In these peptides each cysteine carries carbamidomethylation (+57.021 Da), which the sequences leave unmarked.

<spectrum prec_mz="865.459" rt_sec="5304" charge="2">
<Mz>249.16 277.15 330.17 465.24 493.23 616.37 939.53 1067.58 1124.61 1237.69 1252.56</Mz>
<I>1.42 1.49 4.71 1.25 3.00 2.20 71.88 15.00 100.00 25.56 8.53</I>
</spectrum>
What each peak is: 1124.61 y11, 939.53 y8, 1237.69 y12, 1067.58 y10, 330.17 b3, 493.23 b4, 616.37 y5, 277.15 int. IY, 249.16 int. IY-CO, 465.24 a4
Putative peptide: TDIYIGGAPPEILQSR [high]
Modified residues: none
Elemental formula: C77H124N20O25
Monoisotopic mass: 1728.9046 Da
Matched intensity: 96%
Backbone bonds with an ion: 6 of 15
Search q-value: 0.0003
Cleavage: one end was not made by the enzyme

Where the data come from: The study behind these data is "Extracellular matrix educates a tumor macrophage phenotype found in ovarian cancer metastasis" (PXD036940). Origin (species): Homo sapiens. Experimental condition: clinical group: ovarian cancer metastasis; extract: ECM enrichment, urea solubilization, trypsin digest. The sample was digested using trypsin. Instrument of acquisition: Q Exactive.